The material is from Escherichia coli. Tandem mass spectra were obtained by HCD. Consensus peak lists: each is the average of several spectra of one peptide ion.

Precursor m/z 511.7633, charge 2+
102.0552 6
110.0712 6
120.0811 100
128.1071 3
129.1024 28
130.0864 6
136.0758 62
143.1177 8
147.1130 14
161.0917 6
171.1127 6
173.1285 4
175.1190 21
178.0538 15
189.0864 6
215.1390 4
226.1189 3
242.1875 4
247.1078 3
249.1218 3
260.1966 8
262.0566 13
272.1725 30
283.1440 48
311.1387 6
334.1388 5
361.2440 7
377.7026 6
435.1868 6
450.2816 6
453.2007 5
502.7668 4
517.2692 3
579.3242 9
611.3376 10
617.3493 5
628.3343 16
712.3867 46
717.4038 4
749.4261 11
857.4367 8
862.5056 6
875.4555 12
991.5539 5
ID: FYTSYTLK (confidence 99%)
Modified residues: none | Chemical formula: C50H71N9O14 | Monoisotopic mass: 1021.5120 Da | Share of listed intensity explained: 65% | Bond coverage: 6 of 7 | Protein: Ribonucleoside-diphosphate reductase 2 subunit alpha (nrdE, P39452) | Protein positions: 108-115
Peak labels: [(147.1130, "y1+"), (260.1966, "y2+"), (361.2440, "y3+"), (611.3376, "y5+"), (712.3867, "y6+"), (875.4555, "y7+"), (311.1387, "b2+"), (129.1024, "y1-H2O+"), (130.0864, "y1-NH3+"), (242.1875, "y2-H2O+"), (857.4367, "y7-H2O+"), (283.1440, "a2+"), (161.0917, "internal TS-CO"), (189.0864, "internal TS"), (215.1390, "internal TL"), (453.2007, "internal TSYT"), (120.0811, "imm F"), (136.0758, "imm Y")]